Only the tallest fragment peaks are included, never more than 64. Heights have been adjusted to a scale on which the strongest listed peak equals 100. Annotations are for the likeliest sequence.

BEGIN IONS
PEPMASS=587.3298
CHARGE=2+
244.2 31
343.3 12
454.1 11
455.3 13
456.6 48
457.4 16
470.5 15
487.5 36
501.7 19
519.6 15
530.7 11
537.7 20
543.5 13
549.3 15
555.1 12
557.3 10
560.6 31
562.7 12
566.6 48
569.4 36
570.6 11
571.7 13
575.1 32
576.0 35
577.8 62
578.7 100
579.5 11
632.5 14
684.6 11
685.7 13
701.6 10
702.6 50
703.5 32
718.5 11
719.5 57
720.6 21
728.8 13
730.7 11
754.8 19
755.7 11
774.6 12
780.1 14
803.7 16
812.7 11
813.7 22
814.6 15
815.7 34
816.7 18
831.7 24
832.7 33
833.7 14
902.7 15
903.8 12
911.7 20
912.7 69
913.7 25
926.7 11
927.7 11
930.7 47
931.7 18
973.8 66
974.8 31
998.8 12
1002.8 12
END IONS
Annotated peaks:
578.7 p-H2O++
912.7 b9-H2O+
973.8 y9+
456.6 y4+
930.7 b9+
487.5 y9++
569.4 y5+
974.8 y9+ 13C
244.2 y2+ or a3+
913.7 b9-H2O+ 13C
831.7 y7+ or b8+
813.7 b8-H2O+ or y7-H2O+
931.7 b9+ 13C
457.4 y4+ 13C
902.7 y8+
343.3 b4+ or y3+
684.6 y6+
718.5 b7+
First choice: TVAAM(ox)DILVPK
Reliability: very high
Mods: oxidation on M5
Formula: C52H92N12O16S
Monoisotopic mass: 1172.6475 Da
Backbone bonds with an ion: 6 of 10
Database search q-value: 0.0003
Precursor neutral mass: 1172.645 Da

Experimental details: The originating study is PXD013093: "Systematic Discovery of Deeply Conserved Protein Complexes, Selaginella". Species sampled: Selaginella moellendorffii. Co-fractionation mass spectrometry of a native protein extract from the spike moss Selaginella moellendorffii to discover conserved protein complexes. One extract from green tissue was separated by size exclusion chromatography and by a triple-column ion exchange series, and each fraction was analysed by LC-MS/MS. Experimental condition: run type: fraction series; material: green tissue; extract: native protein extract, size exclusion chromatography; fraction: SEC fraction 20. The proteins underwent trypsin digestion. Instrument used: Orbitrap Fusion Lumos. Fragment masses are of low resolution, good to about 0.5 m/z.